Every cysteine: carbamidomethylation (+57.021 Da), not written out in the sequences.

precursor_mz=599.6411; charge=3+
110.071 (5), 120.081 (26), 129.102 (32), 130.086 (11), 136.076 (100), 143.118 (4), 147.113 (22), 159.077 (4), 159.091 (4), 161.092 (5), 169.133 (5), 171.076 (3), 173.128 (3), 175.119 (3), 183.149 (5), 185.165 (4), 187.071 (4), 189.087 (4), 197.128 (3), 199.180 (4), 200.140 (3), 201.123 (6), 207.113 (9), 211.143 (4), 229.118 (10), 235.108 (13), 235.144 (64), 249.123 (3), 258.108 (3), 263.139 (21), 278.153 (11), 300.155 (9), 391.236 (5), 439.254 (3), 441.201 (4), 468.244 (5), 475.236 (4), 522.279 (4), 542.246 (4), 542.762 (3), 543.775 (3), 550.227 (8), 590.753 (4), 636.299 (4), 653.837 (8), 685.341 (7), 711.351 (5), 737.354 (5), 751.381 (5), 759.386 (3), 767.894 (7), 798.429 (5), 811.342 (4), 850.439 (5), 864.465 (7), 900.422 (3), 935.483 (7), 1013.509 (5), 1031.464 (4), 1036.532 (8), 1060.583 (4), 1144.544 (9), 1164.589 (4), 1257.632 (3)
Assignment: YVLDAAQTHIYMLMK
Certainty: 0.99
Precursor mass error: +0.8 ppm
Cleavages seen: 12 of 14
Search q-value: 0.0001
From protein: Regulator of G-protein signaling 9 (RGS9, O46469)
Position in protein: 383-397
Observed mass: 1795.901 Da
Order not shown by the fragments: Y1-V2
Labelled peaks: 110.071 = H immonium, 129.102 = y1-H2O, 130.086 = y1-NH3, 136.076 = Y immonium, 147.113 = y1, 159.077 = int DA-CO, 187.071 = int DA, 201.123 = int LD-CO, 229.118 = int LD, 235.144 = a2, 258.108 = int DAA, 263.139 = b2, 278.153 = y2, 300.155 = int LDA, 391.236 = y3, 468.244 = y7²⁺, 522.279 = y4, 653.837 = y11²⁺, 685.341 = y5, 711.351 = y12²⁺, 751.381 = b13-H2O²⁺, 767.894 = y13²⁺, 798.429 = y6, 935.483 = y7, 1036.532 = y8, 1164.589 = y9, 1257.632 = b11-H2O

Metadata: Sample: Bos taurus. Sample conditions: material: rod outer segment membranes. Proteins were digested with trypsin. Fragmentation by HCD; spectra measured on Orbitrap Exploris 480.